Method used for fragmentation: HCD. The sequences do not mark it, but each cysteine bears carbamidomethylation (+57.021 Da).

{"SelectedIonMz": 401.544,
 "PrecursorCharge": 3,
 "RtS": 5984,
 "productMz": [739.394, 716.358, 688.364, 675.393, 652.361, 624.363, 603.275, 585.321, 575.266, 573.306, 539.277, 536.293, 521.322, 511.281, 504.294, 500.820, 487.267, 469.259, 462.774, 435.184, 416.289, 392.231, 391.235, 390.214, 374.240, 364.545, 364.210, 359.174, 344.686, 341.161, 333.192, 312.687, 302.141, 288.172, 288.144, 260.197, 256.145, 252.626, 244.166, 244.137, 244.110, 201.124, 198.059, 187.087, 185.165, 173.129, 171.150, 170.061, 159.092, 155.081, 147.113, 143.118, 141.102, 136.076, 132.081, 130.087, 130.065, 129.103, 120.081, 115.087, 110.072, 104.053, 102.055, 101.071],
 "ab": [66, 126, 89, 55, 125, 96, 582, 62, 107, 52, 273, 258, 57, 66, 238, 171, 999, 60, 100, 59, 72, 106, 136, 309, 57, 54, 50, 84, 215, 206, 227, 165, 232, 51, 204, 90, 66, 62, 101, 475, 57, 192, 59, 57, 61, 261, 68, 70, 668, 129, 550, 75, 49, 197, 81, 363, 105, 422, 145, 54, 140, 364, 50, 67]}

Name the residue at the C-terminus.
Lysine (K)

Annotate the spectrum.
487.267: y4; 159.092: Imm-W; 603.275: b5; 147.113: y1; 244.137: y4^2+; 129.103: y1-H2O; 104.053: Imm-M; 130.087: y1-NH3; 390.214: y3; 539.277: b5-CH4SO; 536.293: y9^2+; 504.294: y9-CH4SO^2+; 302.141: b5^2+; 333.192: y2; 341.161: int. PGW; 155.081: int. PG; 716.358: b6; 652.361: b6-CH4SO; 462.774: y8^2+; 688.364: a6; 469.259: y4-H2O; 435.184: b3; 244.110: int. GW

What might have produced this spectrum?
- MM(ox)RPALPGWK	0.85
- M(ox)MRPALPGWK	0.10

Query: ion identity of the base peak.
Ion: y4. m/z: 487.267. Corresponds to the last 4 residues (PGWK), charge 1+.

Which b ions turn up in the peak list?
b3, b5 and b6.

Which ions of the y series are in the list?
y1, y2, y3, y4, y8 and y9.

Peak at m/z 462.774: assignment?
The peak at m/z 462.774 is the ion y8^2+, which here means the last 8 residues (RPALPGWK), charge 2+.